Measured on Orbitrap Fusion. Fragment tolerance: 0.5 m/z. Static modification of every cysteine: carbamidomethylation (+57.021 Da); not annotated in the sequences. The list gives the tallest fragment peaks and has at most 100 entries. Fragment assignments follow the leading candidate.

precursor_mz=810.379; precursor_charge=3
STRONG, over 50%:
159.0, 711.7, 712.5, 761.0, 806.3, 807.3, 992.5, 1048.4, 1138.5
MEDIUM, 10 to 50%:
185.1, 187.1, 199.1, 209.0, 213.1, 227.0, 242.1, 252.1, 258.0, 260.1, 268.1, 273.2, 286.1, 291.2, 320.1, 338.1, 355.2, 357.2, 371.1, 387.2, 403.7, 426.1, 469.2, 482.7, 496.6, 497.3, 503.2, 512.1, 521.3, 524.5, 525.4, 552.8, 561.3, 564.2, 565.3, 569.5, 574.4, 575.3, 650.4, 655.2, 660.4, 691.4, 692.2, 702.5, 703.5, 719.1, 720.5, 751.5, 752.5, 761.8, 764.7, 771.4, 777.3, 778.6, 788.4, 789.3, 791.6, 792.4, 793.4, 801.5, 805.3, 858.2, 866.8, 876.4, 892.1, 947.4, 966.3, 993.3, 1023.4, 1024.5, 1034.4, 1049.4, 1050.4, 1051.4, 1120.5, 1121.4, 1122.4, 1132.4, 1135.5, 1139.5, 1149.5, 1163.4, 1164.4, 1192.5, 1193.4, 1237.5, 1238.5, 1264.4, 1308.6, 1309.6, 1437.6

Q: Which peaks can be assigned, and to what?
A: 291.2 is y2+; 521.3 is y4+; 650.4 is y5+; 751.5 is y6+; 966.3 is y8+; 1023.4 is y9+; 1138.5 is y10+; 1237.5 is y11+; 1308.6 is y12+; 1437.6 is y13+; 209.0 is b2+; 338.1 is b3+; 564.2 is b5+; 692.2 is b6+; 806.3 is b7+; 403.7 is b7++; 992.5 is b8+; 496.6 is b8++; 1121.4 is b9+; 1192.5 is b10+; 273.2 is y2-H2O+; 320.1 is b3-H2O+; 159.0 is immonium W; 752.5 is y6+ M+1; 807.3 is b7+ M+1; 993.3 is b8+ M+1; 1024.5 is y9+ M+1; 1122.4 is b9+ M+1; 1139.5 is y10+ M+1; 1193.4 is b10+ M+1; 1238.5 is y11+ M+1; 1309.6 is y12+ M+1

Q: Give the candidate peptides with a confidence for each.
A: HAEPEQNWEAVDGSQTETEK(+8)K(+8) (prob. 0.99)

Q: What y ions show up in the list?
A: y2, y4, y5, y6, y8, y9, y10, y11, y12 and y13.

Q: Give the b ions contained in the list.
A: b2, b3, b5, b6, b7, b8, b9 and b10.

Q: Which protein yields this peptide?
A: Cation-independent mannose-6-phosphate receptor (IGF2R, P11717), residues 492 to 512.